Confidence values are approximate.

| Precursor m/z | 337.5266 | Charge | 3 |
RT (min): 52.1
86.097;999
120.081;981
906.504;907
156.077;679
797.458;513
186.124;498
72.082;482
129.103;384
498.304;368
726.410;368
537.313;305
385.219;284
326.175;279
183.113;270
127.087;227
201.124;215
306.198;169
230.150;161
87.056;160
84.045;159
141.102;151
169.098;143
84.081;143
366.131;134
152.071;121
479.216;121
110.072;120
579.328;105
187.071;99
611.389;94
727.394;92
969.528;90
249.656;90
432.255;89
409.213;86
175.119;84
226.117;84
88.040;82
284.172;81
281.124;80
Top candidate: NVADILTKH
Conf.: secure, 99%
Other candidates: none close
Error: +2.3 ppm; Neutral mass: 1009.558 Da; Stretches of unproven order: N1-V2
Fragment matches:
156.08 y1
284.17 y2
385.22 y3
498.30 y4
249.66 y4++
611.39 y5
306.20 y5++
726.41 y6
797.46 y7
727.39 b7
87.06 a1
186.12 a2
187.07 int AD
230.15 int TK
72.08 immonium V
84.08 immonium K-NH3
86.10 immonium L/I
88.04 immonium D
110.07 immonium H

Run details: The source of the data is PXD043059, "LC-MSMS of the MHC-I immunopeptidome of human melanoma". The origin of the sample is Homo sapiens. Conditions of this sample: extract: MHC class I immunoprecipitated peptides. Note that the peptides were measured with no protease digestion. Which instrument? orbitrap.